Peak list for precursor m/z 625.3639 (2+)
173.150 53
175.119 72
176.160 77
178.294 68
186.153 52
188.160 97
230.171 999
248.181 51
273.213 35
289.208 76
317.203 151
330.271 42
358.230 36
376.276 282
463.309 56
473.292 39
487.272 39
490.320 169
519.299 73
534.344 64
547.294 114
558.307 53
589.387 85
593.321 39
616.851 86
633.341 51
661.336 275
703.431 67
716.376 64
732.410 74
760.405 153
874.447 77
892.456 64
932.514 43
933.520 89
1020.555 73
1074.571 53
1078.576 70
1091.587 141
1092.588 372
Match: (+229.16)-STENVNK(+229.16)
Certainty: 0.99
Chemical formula: C47[13C]8H94N12[15N]2O18
Theoretical neutral mass: 1248.7080 Da
Intensity explained: 63%
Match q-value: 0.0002
Source protein: Rho GTPase-activating protein 12 (Arhgap12, Q8C0D4)
Residues: 101-107
Precursor neutral mass: 1248.713 Da
Identified fragments:
* 376.276 = y1
* 490.320 = y2
* 589.387 = y3
* 703.431 = y4
* 933.520 = y6
* 317.203 = b1
* 547.294 = b3
* 661.336 = b4
* 760.405 = b5
* 874.447 = b6
* 473.292 = y2-NH3
* 289.208 = a1
* 519.299 = a3
* 633.341 = a4
* 732.410 = a5
* 616.851 = p-NH3++
* 230.171 = cleaved tag

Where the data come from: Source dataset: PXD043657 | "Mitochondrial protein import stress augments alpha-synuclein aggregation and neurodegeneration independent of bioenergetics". This sample is of Mus musculus origin. Recorded for this sample: material: spinal cord, Triton X-100 insoluble fraction; extract: 0.5% Triton X-100 insoluble fraction. Digestion protease: trypsin. Acquisition was done on Orbitrap Fusion Lumos.